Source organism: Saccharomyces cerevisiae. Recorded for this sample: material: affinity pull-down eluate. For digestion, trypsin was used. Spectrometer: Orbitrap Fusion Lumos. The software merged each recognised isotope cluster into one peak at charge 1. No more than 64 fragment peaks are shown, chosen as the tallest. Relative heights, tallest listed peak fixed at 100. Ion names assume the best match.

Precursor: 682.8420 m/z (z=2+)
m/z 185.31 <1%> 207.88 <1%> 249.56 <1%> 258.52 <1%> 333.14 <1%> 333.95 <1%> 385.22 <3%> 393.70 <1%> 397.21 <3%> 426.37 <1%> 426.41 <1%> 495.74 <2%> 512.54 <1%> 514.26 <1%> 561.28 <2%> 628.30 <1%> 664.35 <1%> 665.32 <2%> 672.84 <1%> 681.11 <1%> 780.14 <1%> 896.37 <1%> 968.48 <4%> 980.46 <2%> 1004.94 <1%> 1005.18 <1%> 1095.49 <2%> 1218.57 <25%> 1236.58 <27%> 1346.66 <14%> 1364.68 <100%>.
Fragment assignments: y_3 +LD[Cation:Na]K (397.21), y_8 (980.46), y_9 +D (1095.49), b_3 +LRD (385.22), b_4 +E (514.26), b_5 +N (628.30), b_8 +PKD (968.48), b_10 +LD[Cation:Na] (1218.57), precursor (1364.68)
Match: LRDENPKDLDK, carrying a sodium ion in place of a proton (+21.982 Da) at an undetermined site
P(correct): 90%
From protein: Acetyl-CoA carboxylase (ACC1, Q00955)
Protein positions: 954-964
Taxon: Saccharomyces cerevisiae
Observed mass: 1363.669 Da